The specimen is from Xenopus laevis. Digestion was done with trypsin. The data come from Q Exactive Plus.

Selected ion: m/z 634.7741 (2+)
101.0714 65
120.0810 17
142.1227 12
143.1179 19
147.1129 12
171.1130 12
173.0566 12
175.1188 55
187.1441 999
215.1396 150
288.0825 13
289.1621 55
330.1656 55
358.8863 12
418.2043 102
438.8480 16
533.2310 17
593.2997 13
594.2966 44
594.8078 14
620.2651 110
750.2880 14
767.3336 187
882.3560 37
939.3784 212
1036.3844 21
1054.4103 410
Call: TLDGDFSDENR (secure, 99%)
PTMs: none | Calculated mass: 1267.5317 Da | Error: +1.6 ppm | Explained intensity: 91% | Backbone bonds with an ion: 9 of 10 | Order not fixed by the main ion series: T1-L2
Peak labels:
y1 175.1188
y2 289.1621
y3 418.2043
y4 533.2310
y5 620.2651
y6 767.3336
y7 882.3560
y8 939.3784
y9 1054.4103
b2 215.1396
b3 330.1656
a2 187.1441
DG internal 173.0566
DGD internal 288.0825
F immonium 120.0810